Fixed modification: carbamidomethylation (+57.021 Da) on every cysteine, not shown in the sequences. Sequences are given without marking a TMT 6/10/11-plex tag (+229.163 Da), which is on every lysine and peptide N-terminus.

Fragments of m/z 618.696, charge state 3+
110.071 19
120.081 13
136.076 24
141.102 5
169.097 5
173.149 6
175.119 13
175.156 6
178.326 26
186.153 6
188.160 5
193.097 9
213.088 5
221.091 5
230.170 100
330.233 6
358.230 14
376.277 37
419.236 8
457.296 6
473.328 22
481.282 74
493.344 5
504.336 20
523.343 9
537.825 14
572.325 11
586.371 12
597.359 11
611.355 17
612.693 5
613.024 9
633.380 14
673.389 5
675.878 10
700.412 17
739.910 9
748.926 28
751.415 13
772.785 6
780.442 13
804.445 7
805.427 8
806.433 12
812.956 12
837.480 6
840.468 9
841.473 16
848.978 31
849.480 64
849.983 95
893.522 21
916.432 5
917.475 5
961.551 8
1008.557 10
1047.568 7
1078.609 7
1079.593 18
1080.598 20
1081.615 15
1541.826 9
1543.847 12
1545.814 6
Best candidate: QMKDLFEQK
Posterior probability: 99%
Mods: only the fixed ones | Calculated monoisotopic mass: 1853.0689 Da | Matched intensity: 40% | Bond coverage: 7 of 8 | Protein match: Early endosome antigen 1 (EEA1, Q15075) | Taxon: Homo sapiens | Observed mass: 1853.066 Da | Order not fixed by the main ion series: M2-K3
Marked peaks: 230.170 [tag ion], 481.282 [b4++], 376.277 [y1], 748.926 [y8++], 893.522 [y5], 504.336 [y2], 611.355 [b6++], 537.825 [b5++], 358.230 [b1], 633.380 [y3], 120.081 [imm F], 780.442 [y4], 675.878 [b7++], 1008.557 [y6], 739.910 [b8++], 613.024 [p-NH3+++], 961.551 [b4], 330.233 [a1], 612.693 [p-H2O+++]

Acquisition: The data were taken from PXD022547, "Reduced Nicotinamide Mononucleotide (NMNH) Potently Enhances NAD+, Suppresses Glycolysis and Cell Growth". The analysed material came from Homo sapiens. Sample details: material: cultured cells. Proteolysis was carried out with trypsin. Fragmentation was carried out by HCD, with Orbitrap Fusion Lumos as the instrument.